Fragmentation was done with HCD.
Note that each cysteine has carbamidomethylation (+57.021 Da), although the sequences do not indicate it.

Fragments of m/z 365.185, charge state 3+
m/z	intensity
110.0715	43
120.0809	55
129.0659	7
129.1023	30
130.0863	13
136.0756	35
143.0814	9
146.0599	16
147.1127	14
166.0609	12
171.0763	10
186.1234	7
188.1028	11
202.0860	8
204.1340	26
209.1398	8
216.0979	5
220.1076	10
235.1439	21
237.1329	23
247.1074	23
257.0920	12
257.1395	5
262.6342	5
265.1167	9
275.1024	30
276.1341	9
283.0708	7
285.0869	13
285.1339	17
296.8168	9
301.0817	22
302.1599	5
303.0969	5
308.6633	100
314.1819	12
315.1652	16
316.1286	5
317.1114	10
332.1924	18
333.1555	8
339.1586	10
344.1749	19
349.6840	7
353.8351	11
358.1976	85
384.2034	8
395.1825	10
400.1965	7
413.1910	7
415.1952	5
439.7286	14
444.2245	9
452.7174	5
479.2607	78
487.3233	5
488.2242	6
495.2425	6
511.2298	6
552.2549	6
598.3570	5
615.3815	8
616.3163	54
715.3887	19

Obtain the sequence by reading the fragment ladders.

Precursor (3+) at m/z 365.185: neutral mass 1092.533 Da.

From the C-terminus, the y series, with water plus one proton (19.018) as its origin:
y1 147.1127: +128.0949 = K
y2 204.1340: +57.0213 = G
y3 332.1924: +128.0584 = Q
y4 479.2607: +147.0683 = F
y5 616.3163: +137.0556 = H
y6 715.3887: +99.0724 = V
Beyond the last y ion, up to the whole peptide (MH+): 378.15 = an unassigned stretch

These steps get as far as {378.15}VHFQGK, leaving the gaps open.

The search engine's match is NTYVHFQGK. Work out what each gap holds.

NTY accounts for the 378.15 gap (calc. 378.154).
Peptide mass: 1092.535 Da (calculated).

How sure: firm, 99%
Identified fragments: 110.0715 is H immonium; 120.0809 is F immonium; 129.1023 is y1-H2O; 130.0863 is y1-NH3; 136.0756 is Y immonium; 147.1127 is y1; 186.1234 is y2-H2O; 188.1028 is a2; 204.1340 is y2; 209.1398 is VH-CO internal; 216.0979 is b2; 237.1329 is VH internal; 247.1074 is TY-H2O internal; 257.1395 is HF-CO internal; 265.1167 is TY internal; 276.1341 is FQ internal; 285.1339 is HF internal; 308.6633 is y5^2+; 314.1819 is y3-H2O; 315.1652 is y3-NH3; 332.1924 is y3; 333.1555 is FQG internal; 349.6840 is y6-NH3^2+; 358.1976 is y6^2+; 384.2034 is VHF internal; 400.1965 is YVH internal; 413.1910 is HFQ internal; 439.7286 is y7^2+; 479.2607 is y4; 616.3163 is y5; 715.3887 is y6